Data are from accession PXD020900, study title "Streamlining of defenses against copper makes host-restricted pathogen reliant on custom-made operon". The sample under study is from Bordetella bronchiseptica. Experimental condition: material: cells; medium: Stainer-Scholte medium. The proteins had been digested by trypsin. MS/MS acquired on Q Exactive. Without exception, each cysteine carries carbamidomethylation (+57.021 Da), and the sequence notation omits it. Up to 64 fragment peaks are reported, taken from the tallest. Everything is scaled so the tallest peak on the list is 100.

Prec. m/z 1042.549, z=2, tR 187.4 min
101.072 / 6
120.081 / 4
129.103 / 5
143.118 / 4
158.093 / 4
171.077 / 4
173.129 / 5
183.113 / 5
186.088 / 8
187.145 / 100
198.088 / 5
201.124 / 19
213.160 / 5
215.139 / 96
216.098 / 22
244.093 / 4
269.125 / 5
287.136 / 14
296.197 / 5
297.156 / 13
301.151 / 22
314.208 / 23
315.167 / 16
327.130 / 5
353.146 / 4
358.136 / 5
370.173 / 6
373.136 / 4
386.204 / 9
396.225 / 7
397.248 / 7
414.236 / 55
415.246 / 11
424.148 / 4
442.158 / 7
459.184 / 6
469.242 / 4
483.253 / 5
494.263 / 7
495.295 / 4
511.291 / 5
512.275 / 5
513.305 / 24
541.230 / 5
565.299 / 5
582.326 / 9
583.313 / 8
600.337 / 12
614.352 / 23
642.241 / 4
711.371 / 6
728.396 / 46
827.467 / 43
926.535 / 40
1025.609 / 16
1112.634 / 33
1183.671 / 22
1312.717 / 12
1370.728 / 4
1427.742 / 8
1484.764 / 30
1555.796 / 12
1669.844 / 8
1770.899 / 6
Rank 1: TIVTNAGDEASVVVNTVLN[-17.0265]GK (prob. 75%)
Measured neutral mass: 2083.083 Da
Ion assignments:
| m/z | ion |
|---|---|
| 129.103 | y_1-H2O |
| 158.093 | NA-CO internal |
| 173.129 | VT-CO internal |
| 183.113 | VT-H2O internal |
| 186.088 | NA internal |
| 187.145 | a_2 |
| 198.088 | TN-H2O internal |
| 201.124 | VT internal |
| 213.160 | IV internal |
| 215.139 | b_2 |
| 216.098 | TN internal |
| 244.093 | AGD internal |
| 269.125 | TNA-H2O internal |
| 287.136 | TNA internal |
| 296.197 | b_3-H2O |
| 297.156 | VTN-H2O internal |
| 301.151 | y_3 |
| 314.208 | b_3 |
| 315.167 | VTN internal |
| 358.136 | NAGD internal |
| 373.136 | AGDE internal |
| 386.204 | VTNA internal |
| 396.225 | y_4-H2O |
| 397.248 | b_4-H2O |
| 414.236 | y_4 |
| 511.291 | b_5-H2O |
| 512.275 | b_5-NH3 |
| 513.305 | y_5 |
| 582.326 | b_6-H2O |
| 583.313 | b_6-NH3 |
| 600.337 | b_6 |
| 614.352 | y_6 |
| 711.371 | y_7-NH3 |
| 728.396 | y_7 |
| 827.467 | y_8 |
| 926.535 | y_9 |
| 1025.609 | y_10 |
| 1112.634 | y_11 |
| 1183.671 | y_12 |
| 1312.717 | y_13 |
| 1427.742 | y_14 |
| 1484.764 | y_15 |
| 1555.796 | y_16 |
| 1669.844 | y_17 |
| 1770.899 | y_18 |